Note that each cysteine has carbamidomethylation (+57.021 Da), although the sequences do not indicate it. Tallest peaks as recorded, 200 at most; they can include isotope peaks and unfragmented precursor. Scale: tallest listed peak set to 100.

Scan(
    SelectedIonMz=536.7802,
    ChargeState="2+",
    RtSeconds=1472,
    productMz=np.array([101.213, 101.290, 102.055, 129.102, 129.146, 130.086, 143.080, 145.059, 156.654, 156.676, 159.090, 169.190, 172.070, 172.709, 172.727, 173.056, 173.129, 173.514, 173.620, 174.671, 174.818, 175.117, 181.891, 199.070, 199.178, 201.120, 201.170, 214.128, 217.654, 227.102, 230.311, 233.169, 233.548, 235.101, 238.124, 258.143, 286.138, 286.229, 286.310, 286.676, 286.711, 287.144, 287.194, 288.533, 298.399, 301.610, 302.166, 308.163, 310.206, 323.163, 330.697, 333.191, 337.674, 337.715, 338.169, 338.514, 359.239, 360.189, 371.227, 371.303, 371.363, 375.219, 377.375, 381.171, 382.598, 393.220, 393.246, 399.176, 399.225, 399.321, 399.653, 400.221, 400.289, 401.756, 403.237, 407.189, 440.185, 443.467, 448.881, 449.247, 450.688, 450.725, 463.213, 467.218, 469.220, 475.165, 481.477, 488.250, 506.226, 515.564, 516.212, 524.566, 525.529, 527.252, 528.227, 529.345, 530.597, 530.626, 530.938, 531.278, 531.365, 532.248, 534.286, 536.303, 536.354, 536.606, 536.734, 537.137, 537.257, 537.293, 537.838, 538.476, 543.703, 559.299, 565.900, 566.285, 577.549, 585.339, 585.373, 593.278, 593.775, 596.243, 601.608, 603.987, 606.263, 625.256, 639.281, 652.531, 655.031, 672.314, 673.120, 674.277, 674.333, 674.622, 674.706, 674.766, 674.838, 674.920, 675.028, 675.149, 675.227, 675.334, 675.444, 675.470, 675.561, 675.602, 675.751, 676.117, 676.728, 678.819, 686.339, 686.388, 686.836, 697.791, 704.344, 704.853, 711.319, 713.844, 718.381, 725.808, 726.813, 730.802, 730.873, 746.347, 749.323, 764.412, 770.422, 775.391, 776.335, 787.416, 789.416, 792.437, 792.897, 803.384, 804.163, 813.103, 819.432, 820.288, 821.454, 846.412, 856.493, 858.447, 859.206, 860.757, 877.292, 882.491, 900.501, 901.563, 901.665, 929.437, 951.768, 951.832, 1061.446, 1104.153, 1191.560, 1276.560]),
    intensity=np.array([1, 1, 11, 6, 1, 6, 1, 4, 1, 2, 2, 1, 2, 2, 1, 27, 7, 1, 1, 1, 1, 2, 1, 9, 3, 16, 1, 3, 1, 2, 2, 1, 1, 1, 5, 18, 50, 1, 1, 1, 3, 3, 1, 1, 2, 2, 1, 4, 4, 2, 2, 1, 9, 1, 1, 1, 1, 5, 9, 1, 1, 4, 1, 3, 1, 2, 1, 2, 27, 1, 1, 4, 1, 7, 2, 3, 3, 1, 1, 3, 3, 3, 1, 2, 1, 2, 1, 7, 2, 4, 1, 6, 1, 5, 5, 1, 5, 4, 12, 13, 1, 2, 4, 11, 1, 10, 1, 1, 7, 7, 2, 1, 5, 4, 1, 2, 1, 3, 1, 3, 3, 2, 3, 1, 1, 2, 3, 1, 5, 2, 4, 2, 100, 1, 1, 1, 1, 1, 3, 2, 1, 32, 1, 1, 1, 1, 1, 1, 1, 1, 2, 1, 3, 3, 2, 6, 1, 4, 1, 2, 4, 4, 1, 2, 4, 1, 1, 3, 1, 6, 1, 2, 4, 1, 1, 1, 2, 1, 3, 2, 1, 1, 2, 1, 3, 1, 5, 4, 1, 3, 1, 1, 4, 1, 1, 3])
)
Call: VDALDHFQK
Chance of being right: 35%
Fragment assignments: y1-H2O+ (129.10), y1-NH3+ (130.09), a3+ (258.14), b3+ (286.14), y5++ (337.67), a4+ (371.23), b4+ (399.23), y4+ (559.30), y5+ (674.33), y6+ (787.42), y7+ (858.45)

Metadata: Taxon: Homo sapiens. Conditions of this sample: strain: HepaRG; material: differentiated HepaRG cells; genotype: vector control. Enzyme used for proteolysis: trypsin. Instrument of acquisition: 6550 iFunnel Q-TOF LC/MS.